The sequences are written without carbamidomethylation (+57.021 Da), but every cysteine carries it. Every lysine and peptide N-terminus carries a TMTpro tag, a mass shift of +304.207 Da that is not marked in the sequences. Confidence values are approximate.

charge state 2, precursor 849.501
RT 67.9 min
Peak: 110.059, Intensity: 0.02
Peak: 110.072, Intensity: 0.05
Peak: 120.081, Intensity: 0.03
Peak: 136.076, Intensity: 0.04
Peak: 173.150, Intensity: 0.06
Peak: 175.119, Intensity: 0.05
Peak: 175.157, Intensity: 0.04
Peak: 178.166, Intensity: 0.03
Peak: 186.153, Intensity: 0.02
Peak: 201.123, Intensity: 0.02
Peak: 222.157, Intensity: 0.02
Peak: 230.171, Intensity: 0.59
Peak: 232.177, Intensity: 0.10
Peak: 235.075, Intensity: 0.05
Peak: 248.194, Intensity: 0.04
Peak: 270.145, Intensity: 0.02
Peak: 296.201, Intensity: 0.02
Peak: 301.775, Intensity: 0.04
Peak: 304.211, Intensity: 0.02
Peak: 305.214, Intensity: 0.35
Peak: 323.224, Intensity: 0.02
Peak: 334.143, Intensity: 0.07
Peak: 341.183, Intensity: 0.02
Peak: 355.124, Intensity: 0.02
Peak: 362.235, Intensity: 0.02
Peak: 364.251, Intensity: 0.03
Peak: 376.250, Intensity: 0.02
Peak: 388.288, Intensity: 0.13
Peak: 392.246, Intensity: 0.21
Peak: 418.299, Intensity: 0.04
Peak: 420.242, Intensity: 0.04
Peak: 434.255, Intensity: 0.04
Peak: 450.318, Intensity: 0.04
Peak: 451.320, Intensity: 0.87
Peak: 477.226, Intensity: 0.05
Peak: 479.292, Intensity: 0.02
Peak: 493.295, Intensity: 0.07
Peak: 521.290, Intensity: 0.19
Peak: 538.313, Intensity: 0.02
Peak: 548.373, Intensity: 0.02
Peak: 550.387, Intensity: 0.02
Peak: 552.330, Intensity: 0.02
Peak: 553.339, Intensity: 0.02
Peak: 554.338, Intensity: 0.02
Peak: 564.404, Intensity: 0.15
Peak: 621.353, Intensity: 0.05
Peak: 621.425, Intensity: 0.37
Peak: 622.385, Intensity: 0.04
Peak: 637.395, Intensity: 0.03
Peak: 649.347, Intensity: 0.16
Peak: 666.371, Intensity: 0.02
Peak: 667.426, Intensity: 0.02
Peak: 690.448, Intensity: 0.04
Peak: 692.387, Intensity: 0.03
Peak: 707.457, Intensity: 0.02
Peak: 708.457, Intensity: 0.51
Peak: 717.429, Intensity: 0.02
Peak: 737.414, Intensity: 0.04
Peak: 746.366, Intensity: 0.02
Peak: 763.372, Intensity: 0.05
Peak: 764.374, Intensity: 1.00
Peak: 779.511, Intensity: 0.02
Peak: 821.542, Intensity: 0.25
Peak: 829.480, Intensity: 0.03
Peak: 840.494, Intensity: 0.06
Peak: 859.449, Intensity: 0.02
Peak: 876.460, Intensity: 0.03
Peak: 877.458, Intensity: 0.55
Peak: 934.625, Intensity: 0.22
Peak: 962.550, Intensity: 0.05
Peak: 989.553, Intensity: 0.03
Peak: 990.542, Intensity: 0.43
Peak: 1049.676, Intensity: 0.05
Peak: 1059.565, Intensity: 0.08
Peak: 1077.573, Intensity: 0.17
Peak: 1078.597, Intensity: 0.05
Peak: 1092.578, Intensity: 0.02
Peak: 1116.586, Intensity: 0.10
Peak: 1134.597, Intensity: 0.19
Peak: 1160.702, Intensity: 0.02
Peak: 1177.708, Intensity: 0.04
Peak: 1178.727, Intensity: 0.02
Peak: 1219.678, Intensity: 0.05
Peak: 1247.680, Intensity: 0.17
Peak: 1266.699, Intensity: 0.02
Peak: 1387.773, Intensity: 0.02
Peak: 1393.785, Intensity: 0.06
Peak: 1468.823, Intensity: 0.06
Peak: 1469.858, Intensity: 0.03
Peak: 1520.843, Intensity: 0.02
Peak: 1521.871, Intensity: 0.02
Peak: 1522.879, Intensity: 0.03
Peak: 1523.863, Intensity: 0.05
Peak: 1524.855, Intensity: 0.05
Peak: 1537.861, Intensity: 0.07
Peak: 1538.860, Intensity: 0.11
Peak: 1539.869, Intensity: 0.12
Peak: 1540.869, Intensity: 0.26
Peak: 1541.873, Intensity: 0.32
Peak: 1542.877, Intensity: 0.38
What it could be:
#1 SEQDLLSGIK (prob. 0.99)
Formula: C62[13C]14H130N14[15N]4O24; Calculated mass: 1696.9856 Da; Matched intensity: 61%; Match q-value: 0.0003
Annotation: 451.320 = y1+, 564.404 = y2+, 621.425 = y3+, 708.457 = y4+, 821.542 = y5+, 934.625 = y6+, 1177.708 = y8+, 392.246 = b1+, 521.290 = b2+, 649.347 = b3+, 764.374 = b4+, 877.458 = b5+, 990.542 = b6+, 1077.573 = b7+, 1134.597 = b8+, 1247.680 = b9+, 690.448 = y4-H2O+, 746.366 = b4-H2O+, 859.449 = b5-H2O+, 1059.565 = b7-H2O+, 1116.586 = b8-H2O+, 364.251 = a1+, 493.295 = a2+, 621.353 = a3+, 962.550 = a6+, 1219.678 = a9+, 840.494 = parent-H2O++, 201.123 = LS internal, 305.214 = intact tag

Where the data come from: Sample from Arabidopsis thaliana. Recorded for this sample: material: seedlings; medium: MS solid medium. Proteolytic enzyme: trypsin. MS/MS on Q Exactive HF, fragmentation by HCD.